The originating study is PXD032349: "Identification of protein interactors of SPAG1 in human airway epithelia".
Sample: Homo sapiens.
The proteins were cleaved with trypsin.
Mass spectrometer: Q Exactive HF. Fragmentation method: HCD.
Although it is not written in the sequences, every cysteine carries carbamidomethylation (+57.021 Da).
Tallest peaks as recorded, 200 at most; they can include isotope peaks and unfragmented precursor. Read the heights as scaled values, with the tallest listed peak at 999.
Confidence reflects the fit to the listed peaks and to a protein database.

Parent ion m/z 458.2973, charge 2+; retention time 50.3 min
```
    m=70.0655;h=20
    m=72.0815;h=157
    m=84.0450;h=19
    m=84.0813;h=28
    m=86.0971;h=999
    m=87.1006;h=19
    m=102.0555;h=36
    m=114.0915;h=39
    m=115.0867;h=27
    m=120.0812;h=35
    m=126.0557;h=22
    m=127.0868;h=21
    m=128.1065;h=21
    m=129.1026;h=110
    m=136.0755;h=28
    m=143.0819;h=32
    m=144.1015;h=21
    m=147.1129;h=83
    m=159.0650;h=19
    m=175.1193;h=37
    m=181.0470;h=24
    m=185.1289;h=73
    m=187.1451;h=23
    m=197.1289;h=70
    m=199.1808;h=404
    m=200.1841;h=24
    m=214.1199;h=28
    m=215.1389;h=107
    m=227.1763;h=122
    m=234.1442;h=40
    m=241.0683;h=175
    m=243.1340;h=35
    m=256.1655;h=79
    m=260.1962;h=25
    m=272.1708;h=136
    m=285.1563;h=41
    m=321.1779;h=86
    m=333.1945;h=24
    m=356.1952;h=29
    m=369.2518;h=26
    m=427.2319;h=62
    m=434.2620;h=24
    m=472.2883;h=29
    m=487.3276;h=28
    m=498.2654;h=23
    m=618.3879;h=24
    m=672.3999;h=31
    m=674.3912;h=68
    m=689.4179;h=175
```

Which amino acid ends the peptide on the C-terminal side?
Residue: lysine (K).

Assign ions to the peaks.
84.0813: immonium K-17 | 86.0971: immonium L/I | 87.1006: immonium L/I isotope | 115.0867: internal AA-28 | 129.1026: y(1)-18 | 143.0819: internal AA | 147.1129: y(1) | 185.1289: internal LA | 199.1808: a(2) | 200.1841: a(2) isotope | 227.1763: b(2) | 234.1442: y(2) | 256.1655: internal LAA | 321.1779: y(3) | 369.2518: b(4) | 434.2620: y(4) | 618.3879: y(6) | 672.3999: y(7)-17 | 689.4179: y(7)

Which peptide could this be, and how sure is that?
LLAALLSSK (confidence 99%)

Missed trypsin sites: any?
No site was missed.